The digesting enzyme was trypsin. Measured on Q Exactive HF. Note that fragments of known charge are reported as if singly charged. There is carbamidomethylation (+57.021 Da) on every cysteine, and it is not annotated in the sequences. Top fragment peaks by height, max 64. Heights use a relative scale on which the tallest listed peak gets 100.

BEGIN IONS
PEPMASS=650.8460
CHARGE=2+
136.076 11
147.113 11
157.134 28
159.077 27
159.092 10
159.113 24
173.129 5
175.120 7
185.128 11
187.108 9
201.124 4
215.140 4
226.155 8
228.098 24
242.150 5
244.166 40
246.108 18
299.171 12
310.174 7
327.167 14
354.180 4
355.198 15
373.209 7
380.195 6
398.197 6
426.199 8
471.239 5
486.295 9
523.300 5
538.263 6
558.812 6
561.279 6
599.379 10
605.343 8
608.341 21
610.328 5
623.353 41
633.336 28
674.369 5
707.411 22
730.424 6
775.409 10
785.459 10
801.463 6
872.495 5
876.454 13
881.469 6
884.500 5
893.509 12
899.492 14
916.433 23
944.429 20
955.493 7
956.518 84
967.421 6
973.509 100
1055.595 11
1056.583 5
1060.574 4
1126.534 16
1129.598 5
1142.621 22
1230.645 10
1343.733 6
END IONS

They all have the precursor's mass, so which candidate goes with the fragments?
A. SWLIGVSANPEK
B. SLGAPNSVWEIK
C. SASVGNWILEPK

Answer: C

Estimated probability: 99%
Annotation: 956.518 is y(8), 244.166 is y(2), 159.077 is b(2), 228.098 is b(3)-H2O, 1142.621 is y(10), 246.108 is b(3), 355.198 is y(3)-H2O, 327.167 is b(4)-H2O, 899.492 is y(7), 147.113 is y(1), 1055.595 is y(9), 159.092 is imm W, 785.459 is y(6), 599.379 is y(5), 486.295 is y(4), 226.155 is y(2)-H2O, 373.209 is y(3), 471.239 is internal GNWI